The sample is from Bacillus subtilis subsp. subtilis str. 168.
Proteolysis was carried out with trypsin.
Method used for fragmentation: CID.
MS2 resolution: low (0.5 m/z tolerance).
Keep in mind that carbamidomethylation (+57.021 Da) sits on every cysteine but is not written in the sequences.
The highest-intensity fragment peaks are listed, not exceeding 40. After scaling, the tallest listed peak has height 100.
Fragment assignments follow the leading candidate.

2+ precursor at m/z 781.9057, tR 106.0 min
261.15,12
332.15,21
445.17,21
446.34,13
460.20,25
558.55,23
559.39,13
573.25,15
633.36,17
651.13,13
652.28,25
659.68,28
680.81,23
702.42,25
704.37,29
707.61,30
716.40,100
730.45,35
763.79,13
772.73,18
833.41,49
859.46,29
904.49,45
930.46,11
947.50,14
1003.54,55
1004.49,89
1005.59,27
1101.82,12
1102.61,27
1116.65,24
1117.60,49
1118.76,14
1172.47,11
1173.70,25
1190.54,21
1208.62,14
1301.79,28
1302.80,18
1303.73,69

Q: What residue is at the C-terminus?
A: It is leucine or isoleucine (L/I).

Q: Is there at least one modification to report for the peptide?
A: Nope.

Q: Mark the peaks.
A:
mz,ion
633.36,b5
704.37,b6
716.40,b14^2+
730.45,y8
833.41,b7
859.46,y9
904.49,b8
930.46,y10
1190.54,b11 or y12-H2O
1208.62,y12
1303.73,b12

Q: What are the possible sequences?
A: KLLDYAEAGDNIGAL (near certain)

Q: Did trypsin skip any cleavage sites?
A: missed=1; after K1.

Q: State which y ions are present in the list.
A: y8, y9, y10 and y12.

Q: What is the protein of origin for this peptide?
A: Elongation factor Tu (tuf, P33166), residues 266 to 280.

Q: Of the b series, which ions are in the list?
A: b5, b6, b7, b8, b12 and b14.